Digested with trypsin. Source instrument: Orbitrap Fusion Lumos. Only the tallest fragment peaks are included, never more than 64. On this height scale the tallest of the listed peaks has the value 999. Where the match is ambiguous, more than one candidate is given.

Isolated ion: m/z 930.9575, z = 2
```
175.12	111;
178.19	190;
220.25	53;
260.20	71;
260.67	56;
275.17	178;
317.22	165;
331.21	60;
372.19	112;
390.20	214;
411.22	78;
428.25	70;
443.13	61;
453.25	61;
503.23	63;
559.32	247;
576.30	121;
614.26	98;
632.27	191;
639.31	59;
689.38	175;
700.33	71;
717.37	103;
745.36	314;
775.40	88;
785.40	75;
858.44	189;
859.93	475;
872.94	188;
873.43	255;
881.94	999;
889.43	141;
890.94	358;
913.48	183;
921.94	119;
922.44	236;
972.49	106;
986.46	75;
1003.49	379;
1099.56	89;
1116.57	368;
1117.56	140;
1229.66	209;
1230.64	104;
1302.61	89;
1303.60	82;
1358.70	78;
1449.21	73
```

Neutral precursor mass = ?
Subtract 1.00728 from the m/z and multiply the result by 2: 1859.900 Da.

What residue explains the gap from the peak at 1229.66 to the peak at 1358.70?
The step is 129.04; glutamate (E) has residue mass 129.04 and matches it.

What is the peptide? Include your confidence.
KGGEMEILNNTDNQGIK
Confidence in the match: firm, 99%

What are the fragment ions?
260.20 -> y2, 317.22 -> y3, 559.32 -> y5, 775.40 -> y7, 889.43 -> y8, 1003.49 -> y9, 1116.57 -> y10, 1229.66 -> y11, 1358.70 -> y12, 372.19 -> b4, 503.23 -> b5, 632.27 -> b6, 745.36 -> b7, 858.44 -> b8, 972.49 -> b9, 1302.61 -> b12, 428.25 -> y4-NH3, 986.46 -> y9-NH3, 1099.56 -> y10-NH3, 614.26 -> b6-H2O, 717.37 -> a7, 921.94 -> parent-H2O(2+), 922.44 -> parent-NH3(2+)

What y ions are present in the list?
y2, y3, y5, y7, y8, y9, y10, y11 and y12.

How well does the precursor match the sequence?
theoretical_mz=930.9596; error=-2.3 ppm.

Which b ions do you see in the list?
b4, b5, b6, b7, b8, b9 and b12.

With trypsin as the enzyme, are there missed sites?
1, namely after K1.